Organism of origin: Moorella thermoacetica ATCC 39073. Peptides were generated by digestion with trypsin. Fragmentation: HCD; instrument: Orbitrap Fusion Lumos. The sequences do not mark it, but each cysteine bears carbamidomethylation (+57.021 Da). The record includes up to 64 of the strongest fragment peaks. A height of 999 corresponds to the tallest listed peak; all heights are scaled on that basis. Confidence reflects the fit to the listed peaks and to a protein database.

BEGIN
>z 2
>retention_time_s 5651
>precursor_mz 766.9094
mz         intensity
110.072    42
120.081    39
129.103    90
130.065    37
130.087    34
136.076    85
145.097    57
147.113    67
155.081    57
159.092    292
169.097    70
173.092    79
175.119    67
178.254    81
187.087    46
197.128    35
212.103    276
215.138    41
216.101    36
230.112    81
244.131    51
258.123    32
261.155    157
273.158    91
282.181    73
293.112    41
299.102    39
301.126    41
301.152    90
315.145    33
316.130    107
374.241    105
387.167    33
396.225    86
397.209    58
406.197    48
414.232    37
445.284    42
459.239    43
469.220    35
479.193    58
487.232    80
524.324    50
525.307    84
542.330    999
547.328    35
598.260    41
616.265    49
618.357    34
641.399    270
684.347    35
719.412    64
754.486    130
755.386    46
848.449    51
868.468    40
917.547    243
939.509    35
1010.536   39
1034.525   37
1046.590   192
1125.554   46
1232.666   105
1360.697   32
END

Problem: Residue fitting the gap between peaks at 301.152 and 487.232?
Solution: That is a gap of 186.080, so it matches tryptophan (W) (residue mass 186.079).

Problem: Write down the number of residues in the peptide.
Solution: 14 amino acid residues.

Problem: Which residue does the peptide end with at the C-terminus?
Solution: Lysine, K.

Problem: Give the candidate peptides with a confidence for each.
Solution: ATGAWEYIVPALNK
Confidence: very high

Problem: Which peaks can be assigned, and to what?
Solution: 147.11 y1 | 261.16 y2 | 374.24 y3 | 445.28 y4 | 542.33 y5 | 641.40 y6 | 754.49 y7 | 917.55 y8 | 1046.59 y9 | 1232.67 y10 | 173.09 b2 | 230.11 b3 | 301.15 b4 | 487.23 b5 | 616.27 b6 | 129.10 y1-H2O | 130.09 y1-NH3 | 244.13 y2-NH3 | 525.31 y5-NH3 | 155.08 b2-H2O | 212.10 b3-H2O | 469.22 b5-H2O | 598.26 b6-H2O | 145.10 a2 | 273.16 a4 | 459.24 a5 | 169.10 internal PA | 197.13 internal VP | 258.12 internal AW | 282.18 internal PAL | 293.11 internal EY | 315.15 internal GAW | 316.13 internal WE | 387.17 internal AWE | 396.23 internal PALN | 406.20 internal EYI | 479.19 internal WEY | 136.08 imm. Y | 159.09 imm. W

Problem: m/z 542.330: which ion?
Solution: The identity of the m/z 542.330 peak is y5: the last 5 residues (PALNK), charge 1+.

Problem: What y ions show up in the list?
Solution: y1, y2, y3, y4, y5, y6, y7, y8, y9 and y10.

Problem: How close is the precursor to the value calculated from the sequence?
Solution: Calc. m/z 766.9090, error +0.5 ppm.

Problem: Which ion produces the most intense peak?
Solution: It is y5 at m/z 542.330: the last 5 residues (PALNK), charge 1+.